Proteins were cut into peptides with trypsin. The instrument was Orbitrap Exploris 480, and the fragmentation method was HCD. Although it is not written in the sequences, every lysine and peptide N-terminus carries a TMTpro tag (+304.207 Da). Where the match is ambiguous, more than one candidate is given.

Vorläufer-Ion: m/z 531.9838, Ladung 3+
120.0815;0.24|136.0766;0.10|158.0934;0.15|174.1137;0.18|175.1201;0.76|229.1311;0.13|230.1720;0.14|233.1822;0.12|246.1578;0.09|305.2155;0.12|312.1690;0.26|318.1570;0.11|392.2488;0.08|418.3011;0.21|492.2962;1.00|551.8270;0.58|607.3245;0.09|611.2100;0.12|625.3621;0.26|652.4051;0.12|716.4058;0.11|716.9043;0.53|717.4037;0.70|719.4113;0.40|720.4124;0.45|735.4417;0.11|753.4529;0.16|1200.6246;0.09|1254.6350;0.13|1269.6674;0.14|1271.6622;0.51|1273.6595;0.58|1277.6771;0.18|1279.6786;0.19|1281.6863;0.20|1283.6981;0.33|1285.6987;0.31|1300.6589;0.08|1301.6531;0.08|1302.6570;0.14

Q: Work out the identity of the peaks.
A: y4 = 492.30; y1 = 175.12; b4^2 = 551.83; b5^2 = 625.36; imm. F = 120.08; y1-17 = 158.09; y2-17 = 229.13; tag ion = 305.22; imm. Y = 136.08; y2 = 246.16; y5 = 607.32; b1 = 392.25

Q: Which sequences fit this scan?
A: {"SKYDFVAR": "firm"}